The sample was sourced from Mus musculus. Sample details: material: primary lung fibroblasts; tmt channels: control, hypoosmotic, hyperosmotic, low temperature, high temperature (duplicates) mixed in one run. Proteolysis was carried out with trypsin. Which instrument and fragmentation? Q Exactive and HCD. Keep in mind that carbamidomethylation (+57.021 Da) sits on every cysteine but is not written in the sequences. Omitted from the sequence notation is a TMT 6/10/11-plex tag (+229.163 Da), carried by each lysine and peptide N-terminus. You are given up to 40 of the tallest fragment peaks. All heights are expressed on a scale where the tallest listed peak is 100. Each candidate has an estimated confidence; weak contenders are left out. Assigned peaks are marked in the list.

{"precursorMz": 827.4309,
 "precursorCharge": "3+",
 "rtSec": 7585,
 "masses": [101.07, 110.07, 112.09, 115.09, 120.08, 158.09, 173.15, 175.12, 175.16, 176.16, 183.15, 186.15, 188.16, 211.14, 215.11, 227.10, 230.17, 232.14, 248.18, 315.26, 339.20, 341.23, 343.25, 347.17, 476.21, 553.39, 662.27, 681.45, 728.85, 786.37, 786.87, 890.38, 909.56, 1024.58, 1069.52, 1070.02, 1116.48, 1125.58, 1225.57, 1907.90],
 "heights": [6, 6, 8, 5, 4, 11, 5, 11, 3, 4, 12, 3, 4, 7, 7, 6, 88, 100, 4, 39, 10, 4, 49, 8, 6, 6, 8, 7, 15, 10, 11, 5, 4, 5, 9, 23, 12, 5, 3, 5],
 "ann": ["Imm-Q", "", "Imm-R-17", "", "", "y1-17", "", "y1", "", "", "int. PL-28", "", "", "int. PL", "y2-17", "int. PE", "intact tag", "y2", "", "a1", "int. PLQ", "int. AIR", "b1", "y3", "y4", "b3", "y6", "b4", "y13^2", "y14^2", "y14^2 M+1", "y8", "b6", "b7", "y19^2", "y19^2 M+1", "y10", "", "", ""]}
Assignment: LPLQLDDAIRPEVEGEEDGR (99%)
Precursor error: -2.0 ppm
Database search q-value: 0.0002
Protein match: Aspartate--tRNA ligase, cytoplasmic (Dars1, Q922B2)
Residues: 152-171
Neutral mass: 2479.271 Da